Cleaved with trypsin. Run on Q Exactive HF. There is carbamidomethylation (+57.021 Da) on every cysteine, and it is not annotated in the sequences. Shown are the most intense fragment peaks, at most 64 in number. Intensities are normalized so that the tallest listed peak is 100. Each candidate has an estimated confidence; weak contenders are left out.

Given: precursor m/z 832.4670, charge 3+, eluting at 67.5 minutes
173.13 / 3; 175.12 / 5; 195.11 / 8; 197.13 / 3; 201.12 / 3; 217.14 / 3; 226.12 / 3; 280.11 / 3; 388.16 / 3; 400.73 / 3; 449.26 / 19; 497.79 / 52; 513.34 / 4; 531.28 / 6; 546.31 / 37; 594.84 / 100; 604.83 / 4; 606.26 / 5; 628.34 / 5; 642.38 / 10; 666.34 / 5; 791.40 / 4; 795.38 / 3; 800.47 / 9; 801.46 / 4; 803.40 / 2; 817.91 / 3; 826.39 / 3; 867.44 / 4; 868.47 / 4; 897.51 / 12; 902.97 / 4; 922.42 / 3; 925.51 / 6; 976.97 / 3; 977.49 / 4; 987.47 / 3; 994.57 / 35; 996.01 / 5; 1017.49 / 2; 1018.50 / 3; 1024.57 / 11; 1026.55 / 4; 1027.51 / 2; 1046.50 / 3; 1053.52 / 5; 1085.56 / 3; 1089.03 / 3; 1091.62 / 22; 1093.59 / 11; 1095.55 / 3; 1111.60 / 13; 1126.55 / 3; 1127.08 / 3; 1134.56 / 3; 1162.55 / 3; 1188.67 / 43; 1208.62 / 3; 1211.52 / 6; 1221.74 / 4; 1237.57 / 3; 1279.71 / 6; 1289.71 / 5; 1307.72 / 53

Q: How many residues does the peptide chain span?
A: Length: 24 residues.

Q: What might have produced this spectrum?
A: KAITVEPEGVSPVPPPPPSLSQLR (very high, 99%)

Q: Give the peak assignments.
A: int(TV-28) 173.13, y1 175.12, int(PP) 195.11, int(PV) 197.13, int(TV) 201.12, y7^2+ 400.73, y8^2+ 449.26, y9^2+ 497.79, b5 513.34, y10^2+ 546.31, y11^2+ 594.84, b12^2+ 604.83, b6 642.38, y7 800.47, b8 868.47, y8 897.51, y9 994.57, b10 1024.57, y10 1091.62, b11-18 1093.59, b11 1111.60, y11 1188.67, a13 1279.71, b13-18 1289.71, b13 1307.72

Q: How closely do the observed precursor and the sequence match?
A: Since the calculated m/z is 832.4671, the error works out to -0.1 ppm.

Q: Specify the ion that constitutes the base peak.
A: m/z 594.84, ion y11^2+, the last 11 residues (PPPPPSLSQLR), charge 2+.

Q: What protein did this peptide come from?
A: Vinculin (A0A7M7QK95), residues 754 to 777 (other genes whose proteins hold it: 8).